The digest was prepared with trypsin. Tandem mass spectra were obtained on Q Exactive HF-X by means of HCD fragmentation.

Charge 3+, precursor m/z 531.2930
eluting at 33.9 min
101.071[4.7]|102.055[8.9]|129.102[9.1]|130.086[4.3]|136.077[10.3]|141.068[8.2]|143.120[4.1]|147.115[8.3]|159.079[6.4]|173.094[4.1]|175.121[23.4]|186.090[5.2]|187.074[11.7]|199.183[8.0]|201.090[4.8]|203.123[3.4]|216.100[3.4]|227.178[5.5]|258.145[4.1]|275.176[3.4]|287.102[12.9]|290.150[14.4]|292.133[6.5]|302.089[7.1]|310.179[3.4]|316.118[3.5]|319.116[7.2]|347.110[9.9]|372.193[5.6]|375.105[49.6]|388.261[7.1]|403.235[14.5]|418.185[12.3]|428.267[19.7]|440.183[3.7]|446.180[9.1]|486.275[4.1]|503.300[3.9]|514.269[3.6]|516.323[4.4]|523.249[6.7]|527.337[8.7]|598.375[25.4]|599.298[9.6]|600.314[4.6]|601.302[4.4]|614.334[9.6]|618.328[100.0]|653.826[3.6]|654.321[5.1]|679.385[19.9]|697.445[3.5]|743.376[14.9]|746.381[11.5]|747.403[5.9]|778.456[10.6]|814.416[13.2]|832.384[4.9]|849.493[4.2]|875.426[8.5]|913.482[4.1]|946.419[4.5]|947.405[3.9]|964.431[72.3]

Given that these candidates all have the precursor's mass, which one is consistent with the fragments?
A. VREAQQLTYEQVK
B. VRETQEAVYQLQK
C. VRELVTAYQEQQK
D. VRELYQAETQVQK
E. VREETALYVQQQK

B; VRETQEAVYQLQK.

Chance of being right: 99%
Ions assigned: 147.115 -> y1 +K, 275.176 -> y2 +Q, 388.261 -> y3 +L, 516.323 -> y4 +Q, 679.385 -> y5 +Y, 778.456 -> y6 +V, 849.493 -> y7 +A, 486.275 -> b4, 614.334 -> b5 +Q, 743.376 -> b6 +E, 372.193 -> b6++, 814.416 -> b7 +A, 913.482 -> b8 +V, 129.102 -> y1-H2O, 130.086 -> y1-NH3, 258.145 -> y2-NH3, 101.071 -> Q immonium, 102.055 -> E immonium, 136.077 -> Y immonium